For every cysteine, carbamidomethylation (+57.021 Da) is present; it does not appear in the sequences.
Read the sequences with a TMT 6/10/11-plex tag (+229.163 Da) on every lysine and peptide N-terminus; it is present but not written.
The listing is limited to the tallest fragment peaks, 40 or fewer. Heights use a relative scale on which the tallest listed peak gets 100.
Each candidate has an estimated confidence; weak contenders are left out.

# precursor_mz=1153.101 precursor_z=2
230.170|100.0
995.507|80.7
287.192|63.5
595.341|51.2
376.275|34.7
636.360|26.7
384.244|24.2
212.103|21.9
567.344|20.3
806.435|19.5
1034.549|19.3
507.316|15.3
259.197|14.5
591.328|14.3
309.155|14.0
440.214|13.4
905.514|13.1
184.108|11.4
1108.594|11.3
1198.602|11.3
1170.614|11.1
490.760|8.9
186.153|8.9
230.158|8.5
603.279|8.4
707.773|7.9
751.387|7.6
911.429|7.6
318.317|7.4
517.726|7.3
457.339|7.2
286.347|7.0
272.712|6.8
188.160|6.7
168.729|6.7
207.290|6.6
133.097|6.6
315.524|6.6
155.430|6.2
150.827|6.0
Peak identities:
376.275  y1
507.316  y2
636.360  y3
751.387  y4
995.507  y6
1108.594  y7
287.192  b1
384.244  b2
595.341  b4
806.435  b6
1034.549  b8
259.197  a1
567.344  a4
184.108  PN-CO internal
212.103  PN internal
309.155  PPN internal
440.214  PNVE internal
603.279  PNVEY internal
230.170  tag ion
Proposed peptide: GPPNPNVEYIPFDEMK
Assignment confidence: confident, 99%
Runners-up: none found
Mods: only the fixed ones
Formula: C100[13C]8H163N21[15N]2O30S
Calculated monoisotopic mass: 2304.1866 Da
Share of listed intensity explained: 76%
Cleavages seen: 11 of 15
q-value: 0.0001
Protein match: Serine/threonine-protein phosphatase 4 regulatory subunit 2 (PPP4R2, Q9NY27)
Location: 69-84
Residues whose order the peaks leave open: P3-N4, P5-N6, V7-E8, P11-F12

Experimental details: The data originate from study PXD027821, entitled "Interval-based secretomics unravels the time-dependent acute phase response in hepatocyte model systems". Sample from Homo sapiens. Sample details: material: secretome (cell culture supernatant). Digestion of the proteins employed trypsin. Mass spectrometer: Q Exactive.